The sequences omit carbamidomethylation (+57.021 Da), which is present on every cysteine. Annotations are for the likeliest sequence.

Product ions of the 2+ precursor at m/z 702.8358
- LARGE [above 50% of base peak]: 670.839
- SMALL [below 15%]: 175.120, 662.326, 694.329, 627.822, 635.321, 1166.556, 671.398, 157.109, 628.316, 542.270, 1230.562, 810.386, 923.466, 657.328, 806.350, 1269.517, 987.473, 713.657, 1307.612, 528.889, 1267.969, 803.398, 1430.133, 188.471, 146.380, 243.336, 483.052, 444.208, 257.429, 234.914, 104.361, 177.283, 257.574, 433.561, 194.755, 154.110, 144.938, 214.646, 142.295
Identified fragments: y1-18 at 157.11; y1 at 175.12; b4 at 542.27; precursor-64^2 at 670.84; precursor-17^2 at 694.33; b7-64 at 810.39; b8-64 at 923.47; b8 at 987.47; b10-64 at 1166.56; b10 at 1230.56
Suggested sequence: RQQEM[Oxidation]NALQDR
Estimated probability: 90%
Also possible: n/a
Modified residues: oxidation on M5
Chemical formula: C54H93N21O21S
Calculated mass: 1403.6576 Da
Error: -0.4 ppm
Intensity explained: 71%
Cleavages seen: 3 of 10
Protein match: Ribosome binding protein 1a (RRBP1, A0A671YV38)
Location: 416-426
Organism: Sparus aurata
Observed mass: 1403.657 Da

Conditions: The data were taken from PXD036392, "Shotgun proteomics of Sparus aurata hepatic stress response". Biological source: Sparus aurata. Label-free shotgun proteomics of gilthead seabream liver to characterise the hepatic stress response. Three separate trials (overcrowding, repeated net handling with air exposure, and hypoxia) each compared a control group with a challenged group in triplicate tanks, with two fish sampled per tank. For digestion, trypsin was used. Instrument of acquisition: Q Exactive.